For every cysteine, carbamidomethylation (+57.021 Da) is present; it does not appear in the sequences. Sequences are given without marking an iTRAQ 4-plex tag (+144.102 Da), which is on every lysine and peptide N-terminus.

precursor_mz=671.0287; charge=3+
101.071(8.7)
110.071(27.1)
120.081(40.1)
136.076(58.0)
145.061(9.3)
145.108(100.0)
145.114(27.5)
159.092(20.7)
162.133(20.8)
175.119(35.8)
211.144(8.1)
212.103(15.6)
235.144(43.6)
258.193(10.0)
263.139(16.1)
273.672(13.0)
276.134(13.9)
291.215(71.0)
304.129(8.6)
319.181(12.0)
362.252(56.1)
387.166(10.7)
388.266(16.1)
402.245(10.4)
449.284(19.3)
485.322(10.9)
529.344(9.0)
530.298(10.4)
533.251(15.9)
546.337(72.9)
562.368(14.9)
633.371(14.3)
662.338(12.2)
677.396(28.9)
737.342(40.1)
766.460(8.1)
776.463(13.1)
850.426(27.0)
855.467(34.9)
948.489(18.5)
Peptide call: LCDFGISGQLVDSIAK (99%)
PTMs: only the fixed ones
Formula: C83[13C]6H147N21[15N]2O27S
Theoretical neutral mass: 2010.0699 Da
Source protein: Dual specificity mitogen-activated protein kinase kinase 4 (Map2k4, P47809)
Location: 243-258
Species: Mus musculus
Order not shown by the fragments: C2-D3, F4-G5, S7-L10, S13-I14
Peak assignments: 101.071 [Imm-Q], 120.081 [Imm-F], 145.108 [cleaved tag], 258.193 [b(1)], 291.215 [y(1)], 362.252 [y(2)], 533.251 [b(3)], 562.368 [y(4)], 677.396 [y(5)], 737.342 [b(5)], 776.463 [y(6)], 850.426 [b(6)]

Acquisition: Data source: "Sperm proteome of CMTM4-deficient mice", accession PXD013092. Source organism: Mus musculus. Sample details: material: sperm; itraq mix: Cmtm4 knockout and wild type. The digest was prepared with trypsin. Tandem mass spectra were obtained on Q Exactive.